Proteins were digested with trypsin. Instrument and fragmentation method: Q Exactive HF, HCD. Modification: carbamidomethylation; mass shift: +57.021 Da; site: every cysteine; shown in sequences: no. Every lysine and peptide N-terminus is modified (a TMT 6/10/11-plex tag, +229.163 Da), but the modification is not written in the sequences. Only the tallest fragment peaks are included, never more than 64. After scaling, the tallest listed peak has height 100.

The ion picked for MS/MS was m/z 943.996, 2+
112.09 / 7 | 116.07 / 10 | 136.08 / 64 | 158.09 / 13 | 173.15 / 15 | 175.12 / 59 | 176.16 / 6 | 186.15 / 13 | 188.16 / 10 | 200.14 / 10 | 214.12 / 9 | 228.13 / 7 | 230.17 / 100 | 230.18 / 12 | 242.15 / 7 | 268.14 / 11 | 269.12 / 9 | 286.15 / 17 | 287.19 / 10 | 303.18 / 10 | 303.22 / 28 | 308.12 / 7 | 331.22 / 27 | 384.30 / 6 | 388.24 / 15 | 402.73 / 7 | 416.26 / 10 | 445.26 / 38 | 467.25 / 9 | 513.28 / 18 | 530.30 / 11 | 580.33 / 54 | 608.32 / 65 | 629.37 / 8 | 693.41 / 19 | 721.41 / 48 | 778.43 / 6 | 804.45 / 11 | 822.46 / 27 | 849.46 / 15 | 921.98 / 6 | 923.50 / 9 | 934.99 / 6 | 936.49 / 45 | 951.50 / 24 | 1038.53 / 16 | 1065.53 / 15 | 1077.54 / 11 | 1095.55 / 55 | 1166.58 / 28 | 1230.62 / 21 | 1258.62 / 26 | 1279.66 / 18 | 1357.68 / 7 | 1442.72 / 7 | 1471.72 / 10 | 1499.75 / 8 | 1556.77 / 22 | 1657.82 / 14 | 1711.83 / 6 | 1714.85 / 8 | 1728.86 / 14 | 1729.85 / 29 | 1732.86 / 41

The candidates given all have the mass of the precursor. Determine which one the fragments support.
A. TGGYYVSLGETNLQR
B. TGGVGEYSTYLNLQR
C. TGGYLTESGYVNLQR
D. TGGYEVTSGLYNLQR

C
Matched b and y fragment ions: 14 for A, 12 for B, 25 for C and 14 for D.

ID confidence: very strong
Fragment ions:
imm(R-NH3)	112.09
imm(Y)	136.08
y1-NH3	158.09
y1	175.12
internal NL-CO	200.14
internal VN	214.12
internal NL	228.13
intact tag	230.17
internal LQ	242.15
y2-NH3	286.15
y2	303.18
a1	303.22
internal SGY	308.12
b1	331.22
b2	388.24
y3	416.26
b3	445.26
y4-NH3	513.28
y4	530.30
a4	580.33
b4	608.32
y5	629.37
a5	693.41
b5	721.41
b6-H2O	804.45
b6	822.46
y7	849.46
a7	923.50
p-H2O²⁺	934.99
y8	936.49
b7	951.50
b8	1038.53
y9	1065.53
b9-H2O	1077.54
b9	1095.55
y10	1166.58
a10	1230.62
b10	1258.62
y11	1279.66
b11	1357.68
y12	1442.72
b12	1471.72
y13	1499.75
y14	1556.77